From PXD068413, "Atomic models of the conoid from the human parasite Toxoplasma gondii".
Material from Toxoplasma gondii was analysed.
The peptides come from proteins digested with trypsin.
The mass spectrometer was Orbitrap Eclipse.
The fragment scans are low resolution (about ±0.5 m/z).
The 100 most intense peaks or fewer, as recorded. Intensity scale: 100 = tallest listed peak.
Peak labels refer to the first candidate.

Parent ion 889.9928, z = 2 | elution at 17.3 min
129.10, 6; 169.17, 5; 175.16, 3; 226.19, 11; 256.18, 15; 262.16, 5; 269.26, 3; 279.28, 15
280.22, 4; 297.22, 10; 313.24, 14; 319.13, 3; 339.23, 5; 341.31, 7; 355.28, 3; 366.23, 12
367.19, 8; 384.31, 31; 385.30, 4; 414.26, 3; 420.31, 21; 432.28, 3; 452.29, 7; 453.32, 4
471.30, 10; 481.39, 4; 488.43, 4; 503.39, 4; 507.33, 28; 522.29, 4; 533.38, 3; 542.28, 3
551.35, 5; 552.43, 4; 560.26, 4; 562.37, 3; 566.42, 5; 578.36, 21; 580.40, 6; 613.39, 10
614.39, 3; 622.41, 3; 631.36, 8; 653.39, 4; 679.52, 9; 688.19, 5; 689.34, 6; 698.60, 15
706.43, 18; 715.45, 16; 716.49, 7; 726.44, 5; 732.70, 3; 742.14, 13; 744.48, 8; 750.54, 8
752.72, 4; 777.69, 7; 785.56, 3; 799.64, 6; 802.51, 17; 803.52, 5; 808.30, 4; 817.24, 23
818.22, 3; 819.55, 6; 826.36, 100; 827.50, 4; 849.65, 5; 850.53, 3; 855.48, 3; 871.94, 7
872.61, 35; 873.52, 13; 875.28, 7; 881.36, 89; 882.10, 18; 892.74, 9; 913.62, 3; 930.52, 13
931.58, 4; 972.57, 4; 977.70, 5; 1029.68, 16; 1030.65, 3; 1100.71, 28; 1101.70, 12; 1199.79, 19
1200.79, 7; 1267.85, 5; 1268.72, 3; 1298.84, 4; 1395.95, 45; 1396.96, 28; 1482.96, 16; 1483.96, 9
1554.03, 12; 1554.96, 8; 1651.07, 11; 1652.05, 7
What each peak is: b2+ at 226.19; a3+ at 269.26; b3-H2O+ at 279.28; b3+ at 297.22; b4-H2O+ at 366.23; b4+ at 384.31; b4+ isotope at 385.30; b5+ at 481.39; b6-H2O+ at 562.37; b6+ at 580.40; b7+ at 679.52; y13++ at 698.60; y6+ at 715.45; y6+ isotope at 716.49; b8-H2O+ at 732.70; y14++ at 742.14; b8+ at 750.54; y15++ at 777.69; y7-NH3+ at 785.56; y7+ at 802.51; y7+ isotope at 803.52; b16++ or y16-H2O++ at 817.24; y16++ at 826.36; b9+ at 849.65; b9+ isotope at 850.53; parent-H2O++ at 881.36; y8-NH3+ at 913.62; y8+ at 930.52; y8+ isotope at 931.58; b10+ at 977.70; y9+ at 1029.68; y9+ isotope at 1030.65; y10+ at 1100.71; y10+ isotope at 1101.70; y11+ at 1199.79; y12+ at 1298.84; y13+ at 1395.95; y13+ isotope at 1396.96; y14+ at 1482.96; y14+ isotope at 1483.96; y15+ at 1554.03; y15+ isotope at 1554.96; y16+ at 1651.07; y16+ isotope at 1652.05
Proposed sequence: KPASPVVAVQSPGREEK (99%)
Molecular formula: C77H131N23O25; Intensity explained: 61%; Cleavages seen: 11 of 16; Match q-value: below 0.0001; From protein: dihydrolipoyllysine-residue succinyltransferase (TGME49_219550, A0A125YJF1); Protein positions: 226-242; Species: Toxoplasma gondii; Measured neutral mass: 1777.971 Da; Stretches of unproven order: P12-K17